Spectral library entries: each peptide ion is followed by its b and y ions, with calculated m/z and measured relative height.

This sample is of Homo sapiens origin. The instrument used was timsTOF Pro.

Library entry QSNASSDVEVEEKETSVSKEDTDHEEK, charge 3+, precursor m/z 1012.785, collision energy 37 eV
276.155 76 y2
401.178 33 b4
405.198 65 y3
488.210 31 b5
542.257 61 y4
690.269 29 b7
752.842 100 y13^2
758.332 58 y6
766.839 78 b14^2
817.363 73 y14^2
945.932 27 y16^2
1017.977 73 b19^2
1124.509 71 y19^2
1140.011 84 b21^2
1174.043 71 y20^2
1231.556 37 y21^2
1275.072 80 y22^2
1318.588 71 y23^2
1354.107 70 y24^2
1411.128 48 y25^2

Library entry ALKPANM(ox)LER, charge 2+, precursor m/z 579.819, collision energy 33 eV
304.162 47 y2
313.223 19 b3
410.276 13 b4
417.246 38 y3
564.281 15 y4
595.356 20 b6
678.324 51 y5
749.361 39 y6
846.414 100 y7
974.509 6 y8

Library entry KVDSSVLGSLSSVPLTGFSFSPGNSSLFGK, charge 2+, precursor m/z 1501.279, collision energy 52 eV
351.203 65 y3
464.287 73 y4
551.319 61 y5
729.414 81 b7
809.415 80 y8
906.468 100 y9
986.552 14 b10
993.500 71 y10
1227.600 12 y12
1259.684 59 b13
1374.669 32 y13

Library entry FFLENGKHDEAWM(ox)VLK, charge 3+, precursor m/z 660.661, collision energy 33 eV
260.197 39 y2
295.144 74 b2
359.265 34 y3
408.228 43 b3
487.248 32 b8^2
506.301 23 y4
537.271 24 b4
572.776 45 y9^2
665.335 36 y11^2
692.380 17 y5
722.356 100 y12^2
763.417 16 y6
786.877 38 y13^2
811.359 31 b13^2
843.419 61 y14^2
860.893 28 b14^2
892.460 14 y7
916.954 23 y15^2
917.435 24 b15^2
1007.487 28 y8
1144.546 27 y9

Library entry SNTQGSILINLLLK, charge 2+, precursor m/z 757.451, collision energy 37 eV
260.197 34 y2
303.130 28 b3
373.281 39 y3
431.188 63 b4
486.365 14 y4
488.210 30 b5
575.242 25 b6
600.408 81 y5
688.326 31 b7
713.492 56 y6
801.410 13 b8
826.576 29 y7
914.494 26 b9
939.660 45 y8
1026.692 26 y9
1083.714 100 y10
1211.772 22 y11

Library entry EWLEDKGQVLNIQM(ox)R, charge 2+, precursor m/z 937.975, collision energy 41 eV
316.129 75 b2
429.213 27 b3
450.213 82 y3
558.256 58 b4
563.297 31 y4
673.283 100 b5
677.340 87 y5
790.424 60 y6
801.378 49 b6
858.399 64 b7
889.492 99 y7
986.458 65 b8
1017.551 66 y8
1074.572 35 y9
1085.526 39 b9
1198.610 25 b10
1202.667 12 y10
1312.653 95 b11
1425.737 58 b12
1446.737 27 y12
1700.831 48 b14

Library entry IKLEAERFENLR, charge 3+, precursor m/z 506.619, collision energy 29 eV
288.203 14 y2
355.270 5 b3
402.246 16 y3
417.733 9 y6^2
482.254 9 y7^2
517.773 36 y8^2
531.289 20 y4
582.294 33 y9^2
615.828 11 b10^2
638.836 100 y10^2
672.370 13 b11^2
678.357 10 y5
702.883 36 y11^2
834.458 9 y6
840.494 6 b7

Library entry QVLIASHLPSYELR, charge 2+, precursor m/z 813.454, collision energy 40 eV
228.134 22 b2
288.203 33 y2
341.218 89 b3
417.246 17 y3
454.302 35 b4
525.340 33 b5
580.309 18 y4
612.372 16 b6
667.341 15 y5
749.430 24 b7
764.394 100 y6
862.515 30 b8
877.478 31 y7
1014.537 44 y8
1101.569 20 y9
1172.606 30 y10
1209.663 4 b11
1285.690 34 y11
1338.705 12 b12
1398.774 25 y12
1451.789 11 b13

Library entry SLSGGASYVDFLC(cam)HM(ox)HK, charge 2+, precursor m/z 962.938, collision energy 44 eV
402.198 66 b5
473.235 100 b6
560.267 42 b7
568.266 46 y4
723.331 80 b8
728.297 34 y5
822.399 72 b9
841.381 55 y6
937.426 42 b10
988.449 40 y7
1103.476 29 y8
1197.579 13 b12
1202.545 85 y9
1357.609 15 b13
1452.640 44 y11

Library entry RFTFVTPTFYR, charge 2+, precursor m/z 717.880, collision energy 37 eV
405.224 49 b3
552.293 36 b4
586.298 98 y4
651.361 90 b5
683.351 19 y5
752.409 97 b6
784.399 61 y6
883.467 22 y7
950.509 100 b8
1030.536 81 y8
1097.578 86 b9
1260.641 66 b10

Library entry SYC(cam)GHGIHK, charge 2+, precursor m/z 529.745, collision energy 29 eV
251.103 100 b2
284.172 38 y2
454.277 30 y4
591.336 24 y5
648.358 52 y6
662.235 35 b6
775.319 20 b7
808.388 57 y7
912.378 33 b8
971.452 8 y8